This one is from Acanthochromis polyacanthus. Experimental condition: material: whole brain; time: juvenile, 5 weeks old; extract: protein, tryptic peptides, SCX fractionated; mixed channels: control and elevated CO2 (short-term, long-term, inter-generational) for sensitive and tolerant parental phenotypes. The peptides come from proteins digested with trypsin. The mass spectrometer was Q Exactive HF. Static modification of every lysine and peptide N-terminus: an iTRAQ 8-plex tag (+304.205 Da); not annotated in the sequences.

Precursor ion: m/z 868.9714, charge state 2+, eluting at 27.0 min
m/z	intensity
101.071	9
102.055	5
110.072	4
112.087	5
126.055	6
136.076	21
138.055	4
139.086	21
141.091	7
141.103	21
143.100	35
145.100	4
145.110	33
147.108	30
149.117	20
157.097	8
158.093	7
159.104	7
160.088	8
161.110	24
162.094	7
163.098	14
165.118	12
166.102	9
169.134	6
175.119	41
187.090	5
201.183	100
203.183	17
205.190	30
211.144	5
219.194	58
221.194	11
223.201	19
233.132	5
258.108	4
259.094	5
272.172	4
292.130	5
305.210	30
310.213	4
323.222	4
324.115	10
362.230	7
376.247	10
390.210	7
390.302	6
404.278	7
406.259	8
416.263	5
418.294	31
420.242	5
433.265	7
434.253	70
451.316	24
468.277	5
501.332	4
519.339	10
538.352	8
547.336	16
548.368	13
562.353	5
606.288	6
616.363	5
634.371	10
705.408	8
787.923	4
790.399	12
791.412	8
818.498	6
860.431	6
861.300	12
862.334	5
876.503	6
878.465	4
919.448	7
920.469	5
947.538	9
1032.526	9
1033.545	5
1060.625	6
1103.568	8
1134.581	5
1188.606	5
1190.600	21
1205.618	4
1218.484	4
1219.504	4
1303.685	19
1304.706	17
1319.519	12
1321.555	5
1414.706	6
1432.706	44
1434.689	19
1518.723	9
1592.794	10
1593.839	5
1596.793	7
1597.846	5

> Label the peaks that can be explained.
* 175.12 = y1
* 390.21 = y3
* 606.29 = y5
* 790.40 = y7
* 919.45 = y8
* 1032.53 = y9
* 1103.57 = y10
* 1190.60 = y11
* 1303.69 = y12
* 434.25 = b1
* 547.34 = b2
* 634.37 = b3
* 705.41 = b4
* 818.50 = b5
* 947.54 = b6
* 1060.63 = b7
* 158.09 = y1-17
* 616.36 = b3-18
* 406.26 = a1
* 519.34 = a2
* 101.07 = Imm-Q
* 102.06 = Imm-E
* 112.09 = Imm-R-17
* 305.21 = tag ion

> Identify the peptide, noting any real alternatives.
EISALELASEQSR
Est. probability: 99%